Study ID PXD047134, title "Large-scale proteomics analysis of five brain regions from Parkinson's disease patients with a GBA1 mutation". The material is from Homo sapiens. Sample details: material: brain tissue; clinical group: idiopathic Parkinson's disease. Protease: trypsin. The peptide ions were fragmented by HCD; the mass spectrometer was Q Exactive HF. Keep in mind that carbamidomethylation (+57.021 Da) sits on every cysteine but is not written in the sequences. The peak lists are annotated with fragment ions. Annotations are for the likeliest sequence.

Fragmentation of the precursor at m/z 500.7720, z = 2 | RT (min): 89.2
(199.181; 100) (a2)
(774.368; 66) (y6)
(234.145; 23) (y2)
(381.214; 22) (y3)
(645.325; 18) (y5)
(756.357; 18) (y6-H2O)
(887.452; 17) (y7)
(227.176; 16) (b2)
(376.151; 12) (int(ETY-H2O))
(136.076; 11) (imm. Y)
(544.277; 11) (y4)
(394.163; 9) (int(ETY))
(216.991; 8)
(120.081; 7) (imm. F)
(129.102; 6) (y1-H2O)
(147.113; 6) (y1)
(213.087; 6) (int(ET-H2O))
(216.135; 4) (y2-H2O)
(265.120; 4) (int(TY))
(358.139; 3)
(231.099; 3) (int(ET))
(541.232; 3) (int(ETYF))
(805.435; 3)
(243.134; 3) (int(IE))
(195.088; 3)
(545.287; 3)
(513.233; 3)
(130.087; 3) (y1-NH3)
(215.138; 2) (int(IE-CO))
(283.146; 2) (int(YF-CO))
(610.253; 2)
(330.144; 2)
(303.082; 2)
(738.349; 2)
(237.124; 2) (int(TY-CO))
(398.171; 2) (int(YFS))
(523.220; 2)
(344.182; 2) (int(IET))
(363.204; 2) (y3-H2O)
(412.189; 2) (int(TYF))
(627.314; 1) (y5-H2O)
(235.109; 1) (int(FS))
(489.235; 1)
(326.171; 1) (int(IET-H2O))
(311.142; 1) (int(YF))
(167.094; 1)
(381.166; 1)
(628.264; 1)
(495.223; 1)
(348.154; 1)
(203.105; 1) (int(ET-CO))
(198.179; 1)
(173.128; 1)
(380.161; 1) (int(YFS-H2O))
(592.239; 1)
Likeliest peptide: LIETYFSK
Conf.: 0.99
Close rivals: none close
Molecular formula: C48H73N9O14; Precursor mass error: +1.7 ppm; Bonds covered: 7 of 7; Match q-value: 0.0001; Protein: Myelin proteolipid protein (PLP1, P60201); Species: Homo sapiens; Stretches of unproven order: none